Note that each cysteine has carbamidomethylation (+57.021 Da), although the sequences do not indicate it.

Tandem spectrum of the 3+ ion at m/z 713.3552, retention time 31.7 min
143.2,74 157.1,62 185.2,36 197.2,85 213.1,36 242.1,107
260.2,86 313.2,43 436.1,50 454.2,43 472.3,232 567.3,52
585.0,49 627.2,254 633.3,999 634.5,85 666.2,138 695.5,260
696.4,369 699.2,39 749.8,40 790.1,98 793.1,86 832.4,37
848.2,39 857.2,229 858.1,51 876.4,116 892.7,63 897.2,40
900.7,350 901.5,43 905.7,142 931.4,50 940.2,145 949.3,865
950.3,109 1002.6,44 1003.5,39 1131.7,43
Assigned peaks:
832.4: y7
931.4: y8
1002.6: y9
1131.7: y10
793.1: y15(2+)
857.2: y17(2+)
900.7: y18(2+)
949.3: y19(2+)
633.3: y19(3+)
666.2: y20(3+)
143.2: b2
242.1: b3
627.2: y19-18(3+)
940.2: y19-18(2+) or y19-17(2+)
Call: AAVPSGASTGAHEAVELRDGDK - 0.99
Elemental formula: C88H144N28O34
Precursor mass error: +1.8 ppm
Intensity explained: 60%
Backbone bonds with an ion: 9 of 21
Protein match: Enolase (eno, A9W6G9)
Protein positions: 35-56
Organism: Methylorubrum extorquens
Measured neutral mass: 2137.044 Da
Stretches of unproven order: G6-A7, S8-H12, E16-K22

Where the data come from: The biological material was derived from Methylorubrum extorquens PA1. Conditions of this sample: strain: PA1; material: bacterial cells. Protease: trypsin. Recorded with HCD fragmentation (instrument: Orbitrap Fusion). Fragment m/z values are accurate only to about 0.5.